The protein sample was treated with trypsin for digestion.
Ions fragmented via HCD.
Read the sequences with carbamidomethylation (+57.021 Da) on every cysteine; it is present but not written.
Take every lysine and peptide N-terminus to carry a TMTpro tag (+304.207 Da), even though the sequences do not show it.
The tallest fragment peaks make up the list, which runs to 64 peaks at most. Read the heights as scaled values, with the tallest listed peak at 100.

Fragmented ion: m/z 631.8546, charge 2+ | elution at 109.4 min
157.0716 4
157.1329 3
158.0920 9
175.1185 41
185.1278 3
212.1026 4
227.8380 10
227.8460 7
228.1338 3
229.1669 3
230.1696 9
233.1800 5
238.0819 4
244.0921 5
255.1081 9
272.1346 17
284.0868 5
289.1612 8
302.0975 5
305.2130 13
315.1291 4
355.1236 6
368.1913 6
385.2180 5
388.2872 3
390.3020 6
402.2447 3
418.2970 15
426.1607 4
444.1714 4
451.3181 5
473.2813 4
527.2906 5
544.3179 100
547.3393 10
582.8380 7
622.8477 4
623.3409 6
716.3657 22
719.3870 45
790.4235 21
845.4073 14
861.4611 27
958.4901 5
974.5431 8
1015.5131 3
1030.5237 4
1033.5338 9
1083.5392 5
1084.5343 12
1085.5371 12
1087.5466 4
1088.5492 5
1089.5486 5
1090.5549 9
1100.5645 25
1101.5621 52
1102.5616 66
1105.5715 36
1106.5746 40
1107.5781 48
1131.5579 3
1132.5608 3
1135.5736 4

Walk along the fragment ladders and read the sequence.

The precursor's neutral mass is 1261.695 Da, given m/z 631.8546 and charge 2+.

y-ion series, C-terminus onward, starting at 19.018 (water plus a proton):
y1 175.1185: +156.1007 = R
y2 289.1612: +114.0427 = N
y3 402.2447: +113.0835 = L/I
y4 473.2813: +71.0366 = A
y5 544.3179: +71.0366 = A
y7 716.3657: +172.0478 = a gap, perhaps D + G
y8 845.4073: +129.0416 = E
Between the last y ion and the whole peptide (MH+): 417.29 = L/I with the terminal +304.21

The b ions, taken from the N-terminus, build up from a proton (1.007):
b1 418.2970: +417.2897 = L/I with the terminal +304.21
b2 547.3393: +129.0423 = E
b4 719.3870: +172.0477 = a gap, perhaps D + G
b5 790.4235: +71.0365 = A
b6 861.4611: +71.0376 = A
b7 974.5431: +113.0820 = L/I
Gap from the last b ion to MH+ - H2O: 270.15 = a gap, perhaps N + R

From these steps alone: LE<gap 172.0477>AALNR. L = Leu or Ile.

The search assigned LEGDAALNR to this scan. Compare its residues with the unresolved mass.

172.0477: GD, 172.048 by calculation
The whole peptide comes to 1261.695 Da, against 1261.695 measured.

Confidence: 0.99
Peak identities: {"157.1329": "int. AL-CO", "158.0920": "y1-NH3", "175.1185": "y1", "185.1278": "int. AL", "228.1338": "int. LN", "244.0921": "int. GDA", "272.1346": "y2-NH3", "284.0868": "int. EGD-H2O", "289.1612": "y2", "302.0975": "int. EGD", "305.2130": "cleaved tag", "315.1291": "int. GDAA", "385.2180": "y3-NH3", "390.3020": "a1", "402.2447": "y3", "418.2970": "b1", "473.2813": "y4", "527.2906": "y5-NH3", "544.3179": "y5", "547.3393": "b2", "622.8477": "parent-H2O^2+", "623.3409": "parent-NH3^2+", "716.3657": "y7", "719.3870": "b4", "790.4235": "b5", "845.4073": "y8", "861.4611": "b6", "974.5431": "b7"}